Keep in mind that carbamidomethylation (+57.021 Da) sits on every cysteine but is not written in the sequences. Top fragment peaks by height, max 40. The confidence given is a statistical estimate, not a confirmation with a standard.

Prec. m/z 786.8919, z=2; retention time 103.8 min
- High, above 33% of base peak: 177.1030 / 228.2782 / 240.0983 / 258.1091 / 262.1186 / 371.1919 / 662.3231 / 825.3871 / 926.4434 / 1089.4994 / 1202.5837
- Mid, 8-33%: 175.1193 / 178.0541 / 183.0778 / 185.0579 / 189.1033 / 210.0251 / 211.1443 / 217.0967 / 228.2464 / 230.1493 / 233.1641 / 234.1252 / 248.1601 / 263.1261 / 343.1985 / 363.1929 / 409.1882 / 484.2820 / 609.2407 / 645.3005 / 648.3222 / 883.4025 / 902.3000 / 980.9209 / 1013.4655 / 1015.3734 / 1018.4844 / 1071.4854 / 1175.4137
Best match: (ac)-ASGILYTYPENFR (0.99)
Modified residues: acetylation on the N-terminus | Molecular formula: C73H105N17O22 | Mass error: +4.6 ppm | Matched intensity: 59% | Backbone bonds with an ion: 7 of 12 | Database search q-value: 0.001 | Measured neutral mass: 1571.769 Da | Order not fixed by the main ion series: A1-G3, P9-F12
Assignments: b4+ 371.1919 | b3+ 258.1091 | b3-H2O+ 240.0983 | y8+ 1089.4994 | NF internal 262.1186 | y7+ 926.4434 | y9+ 1202.5837 | y5+ 662.3231 | y6+ 825.3871 | y1+ 175.1193 | a4+ 343.1985 | b2-H2O+ 183.0778 | b5+ 484.2820 | y8-H2O+ 1071.4854 | NF-CO internal 234.1252 | y5-NH3+ 645.3005

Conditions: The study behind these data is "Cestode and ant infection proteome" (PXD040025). Organism: Temnothorax nylanderi. The protein sample was treated with trypsin for digestion. Data were collected with HCD fragmentation on Q Exactive HF.